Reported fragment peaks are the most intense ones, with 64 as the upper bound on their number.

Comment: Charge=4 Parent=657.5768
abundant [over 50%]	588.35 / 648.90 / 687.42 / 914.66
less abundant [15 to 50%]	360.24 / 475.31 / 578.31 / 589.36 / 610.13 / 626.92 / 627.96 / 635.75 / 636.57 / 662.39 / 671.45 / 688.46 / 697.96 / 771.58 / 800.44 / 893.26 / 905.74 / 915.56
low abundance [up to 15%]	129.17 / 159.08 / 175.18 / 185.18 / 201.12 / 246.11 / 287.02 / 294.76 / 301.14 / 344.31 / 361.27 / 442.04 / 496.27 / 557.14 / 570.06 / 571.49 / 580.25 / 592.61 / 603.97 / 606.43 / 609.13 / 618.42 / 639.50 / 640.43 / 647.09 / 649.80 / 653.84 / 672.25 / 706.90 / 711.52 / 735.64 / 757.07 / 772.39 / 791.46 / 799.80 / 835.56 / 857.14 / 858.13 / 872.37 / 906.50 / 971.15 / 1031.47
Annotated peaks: y1 at 175.18; y3 at 360.24; y4 at 475.31; y5 at 588.35; y5 2+ at 294.76; y6 at 687.42; y6 2+ at 344.31; y7 at 800.44; y8 at 915.56; y18 3+ at 640.43; y20 3+ at 711.52; b1 at 159.08; b2 at 246.11; b4 at 496.27; b7 at 872.37; b10 2+ at 578.31; b12 2+ at 671.45; b13 2+ at 706.90; b14 2+ at 771.58; b15 2+ at 799.80; b16 2+ at 857.14; b17 2+ at 914.66; b17 3+ at 610.13; b18 2+ at 971.15; b12-H2O 2+ at 662.39; b13-H2O 2+ at 697.96; y21 3+ or b21 3+ at 757.07; y3 isotope at 361.27; y5 isotope at 589.36; y6 isotope at 688.46
Suggested sequence: (+43.01)-DSIHGRYPGEVSAEGNDIVIDGKR
How sure: 85%
Mods: carbamylation on the N-terminus
Calculated monoisotopic mass: 2626.2736 Da
Error: +1.7 ppm
Backbone bonds with an ion: 17 of 23
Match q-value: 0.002

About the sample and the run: Species listed for the study: Rhizobium sp. Leaf68 and Sphingomonas sp. Leaf257. The peptides result from digestion with trypsin. The instrument in this experiment was Orbitrap Fusion; ions were fragmented by HCD. Fragment masses are of low resolution, good to about 0.5 m/z.